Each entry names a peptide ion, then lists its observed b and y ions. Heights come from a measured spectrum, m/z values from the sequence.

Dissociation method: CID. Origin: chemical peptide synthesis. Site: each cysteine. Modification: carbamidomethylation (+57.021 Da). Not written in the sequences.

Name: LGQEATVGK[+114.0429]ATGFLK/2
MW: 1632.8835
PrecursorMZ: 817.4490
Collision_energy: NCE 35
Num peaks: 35
260.197 3 y2
299.171 4 b3
407.265 3 y3
428.214 5 b4
464.287 14 y4
468.269 1 y8^2
499.251 6 b5
499.767 2 b9^2
517.803 1 y9^2
565.334 20 y5
568.327 3 y10^2
585.809 2 b11^2
600.299 5 b6
603.846 2 y11^2
614.320 1 b12^2
636.372 33 y6
668.367 3 y12^2
687.854 1 b13^2
699.367 10 b7
732.396 5 y13^2
744.396 3 b14^2
756.389 3 b8
760.907 29 y14^2
878.509 15 y7
935.531 100 y8
998.527 13 b9
1034.599 30 y9
1069.564 10 b10
1135.647 36 y10
1170.611 8 b11
1206.684 21 y11
1227.633 4 b12
1335.727 8 y12
1374.701 6 b13
1487.785 6 b14

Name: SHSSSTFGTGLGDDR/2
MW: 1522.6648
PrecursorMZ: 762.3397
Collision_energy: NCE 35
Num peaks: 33
225.098 24 b2
290.146 29 y2
312.130 9 b3
396.170 1 b8^2
399.162 3 b4
405.173 5 y3
462.194 17 y4
469.222 2 y9^2
486.194 6 b5
531.746 3 b11^2
560.257 10 b12^2
563.262 15 y11^2
575.278 5 y5
587.242 8 b6
617.770 4 b13^2
632.300 37 y6
650.294 3 y13^2
718.824 21 y14^2
733.348 16 y7
734.310 31 b7
790.369 57 y8
791.332 22 b8
892.380 22 b9
937.437 42 y9
949.401 4 b10
1038.485 28 y10
1062.485 20 b11
1119.506 4 b12
1125.517 25 y11
1212.549 58 y12
1234.533 35 b13
1299.581 100 y13
1349.560 13 b14

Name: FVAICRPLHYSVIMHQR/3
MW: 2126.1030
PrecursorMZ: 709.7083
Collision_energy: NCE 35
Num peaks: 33
220.622 1 y3^2
247.144 5 b2
303.178 2 y2
318.181 5 b3
392.218 1 y6^2
431.265 2 b4
440.236 7 y3
479.271 3 b8^2
517.266 6 y8^2
547.800 22 b9^2
571.277 14 y4
585.795 5 y9^2
591.296 3 b5
629.332 21 b10^2
672.848 19 b11^2
684.361 18 y5
690.864 4 y11^2
722.382 9 b12^2
747.397 3 b6
768.914 5 y12^2
778.924 18 b13^2
783.429 10 y6
844.450 8 b7
848.930 30 y13^2
870.461 26 y7
905.472 27 y14^2
912.974 4 b15^2
940.990 100 y15^2
957.534 6 b8
977.003 2 b16^2
990.525 4 y16^2
1033.525 14 y8
1094.593 7 b9

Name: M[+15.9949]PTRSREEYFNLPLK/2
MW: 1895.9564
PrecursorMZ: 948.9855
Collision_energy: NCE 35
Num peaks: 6
770.864 20 b12^2
826.941 40 y13^2
874.420 20 b7
875.933 80 b14^2
894.508 100 y7
1023.551 20 y8

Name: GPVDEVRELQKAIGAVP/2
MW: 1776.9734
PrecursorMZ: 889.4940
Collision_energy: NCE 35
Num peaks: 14
597.288 1 b6
626.338 2 b11^2
661.857 4 b12^2
705.409 1 y13^2
718.399 10 b13^2
746.910 2 b14^2
753.389 4 b7
782.428 13 b15^2
783.472 2 y8
831.962 100 b16^2
995.516 8 b9
1123.574 17 b10
1251.669 3 b11
1322.706 2 b12

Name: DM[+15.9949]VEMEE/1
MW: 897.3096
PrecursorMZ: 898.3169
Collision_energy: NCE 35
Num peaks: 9
263.070 2 b2
362.138 4 b3
408.144 2 y3
491.181 24 b4
537.186 6 y4
622.221 33 b5
636.255 10 y5
751.264 100 b6
783.290 1 y6